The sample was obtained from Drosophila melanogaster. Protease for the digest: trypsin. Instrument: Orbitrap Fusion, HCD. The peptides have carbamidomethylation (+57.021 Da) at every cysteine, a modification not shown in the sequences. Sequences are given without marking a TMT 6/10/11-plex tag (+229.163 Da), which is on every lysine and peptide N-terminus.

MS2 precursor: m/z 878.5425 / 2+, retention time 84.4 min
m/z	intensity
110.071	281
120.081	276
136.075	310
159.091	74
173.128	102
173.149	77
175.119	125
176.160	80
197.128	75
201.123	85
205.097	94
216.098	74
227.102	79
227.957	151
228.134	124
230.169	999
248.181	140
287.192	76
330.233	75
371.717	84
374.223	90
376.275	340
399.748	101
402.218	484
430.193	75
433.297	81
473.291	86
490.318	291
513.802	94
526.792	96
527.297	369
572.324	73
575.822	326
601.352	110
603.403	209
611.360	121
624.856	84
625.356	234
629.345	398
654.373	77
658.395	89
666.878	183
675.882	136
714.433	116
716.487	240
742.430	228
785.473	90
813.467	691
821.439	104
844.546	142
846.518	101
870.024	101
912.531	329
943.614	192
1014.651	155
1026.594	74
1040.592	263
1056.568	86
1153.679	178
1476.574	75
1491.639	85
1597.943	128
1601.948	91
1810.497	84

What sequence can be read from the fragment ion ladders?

The precursor, m/z 878.5425 with charge state 2+, has neutral mass 1755.070 Da.

y series | from C-terminus | start H2O + H+ (19.018):
y1 376.275: +357.257 = K(+229.16)
y2 490.318: +114.043 = N
y3 603.403: +113.085 = L/I
y4 716.487: +113.084 = L/I
y5 844.546: +128.059 = Q
y6 943.614: +99.068 = V
y7 1014.651: +71.037 = A
What remains between the final y ion and the whole peptide (MH+)? 741.43 = a gap, not read here

b series, N-terminal residue first, counted from a proton (1.007):
b1 287.192: +286.185 = G with the terminal +229.16
b2 402.218: +115.026 = D
b4 629.345: +227.127 = maybe A + R, or L/I + N, or Q + V; order not shown
b5 742.430: +113.085 = L/I
b6 813.467: +71.037 = A
b7 912.531: +99.064 = V
b8 1040.592: +128.061 = Q
b9 1153.679: +113.087 = L/I
From: last b ion; to: whole peptide (MH+ - H2O); difference: 584.39 = a gap, not read here

These singly charged ions give only part of the sequence: GD(227.127 Da)LAVQLLNK. Any L could be I.

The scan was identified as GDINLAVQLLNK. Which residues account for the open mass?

The gap of 227.127 is IN, calculated 227.127.
Whole peptide: calculated 1755.066 Da, measured 1755.070.

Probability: 99%
Explained peaks:
376.275,y1
490.318,y2
603.403,y3
716.487,y4
844.546,y5
943.614,y6
1014.651,y7
287.192,b1
402.218,b2
629.345,b4
742.430,b5
813.467,b6
912.531,b7
1040.592,b8
1153.679,b9
473.291,y2-NH3
374.223,a2
601.352,a4
714.433,a5
785.473,a6
870.024,prec-NH3²⁺
228.134,internal IN
230.169,tag ion